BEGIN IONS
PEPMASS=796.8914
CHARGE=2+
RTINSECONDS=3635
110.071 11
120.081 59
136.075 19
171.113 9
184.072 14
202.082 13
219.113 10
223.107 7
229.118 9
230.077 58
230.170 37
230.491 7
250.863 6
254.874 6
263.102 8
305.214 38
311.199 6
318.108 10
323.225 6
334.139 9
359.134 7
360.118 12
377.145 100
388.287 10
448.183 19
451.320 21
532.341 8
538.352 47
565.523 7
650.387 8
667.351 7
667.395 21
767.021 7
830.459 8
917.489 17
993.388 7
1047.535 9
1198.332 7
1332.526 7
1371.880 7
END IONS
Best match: NDFAVESYESK[TMTpro]
Assignment confidence: 99%
Modifications: a TMTpro tag on K11
Molecular formula: C64[13C]7H106N14[15N]2O25
Bond coverage: 8 of 10
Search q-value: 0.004
From protein: Protein Niban 1 (Niban1, Q3UW53)
Residues: 95-105
Neutral mass: 1591.768 Da
Order not fixed by the main ion series: N1-D2, V5-E6
Peak labels:
- 120.081: immonium F
- 136.075: immonium Y
- 171.113: AV internal
- 202.082: a2
- 219.113: FA internal
- 229.118: VE internal
- 230.077: b2
- 263.102: DF internal
- 305.214: cleaved tag
- 334.139: DFA internal
- 359.134: b3-H2O
- 360.118: b3-NH3
- 377.145: b3
- 448.183: b4
- 451.320: y1
- 538.352: y2
- 667.395: y3
- 830.459: y4
- 917.489: y5

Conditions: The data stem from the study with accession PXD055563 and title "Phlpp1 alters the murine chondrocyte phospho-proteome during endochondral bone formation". The sample is from Mus musculus. Sample conditions: material: chondrocytes; extract: total protein (unenriched); fraction: 08. Enzyme: trypsin. MS used: Orbitrap Fusion Lumos.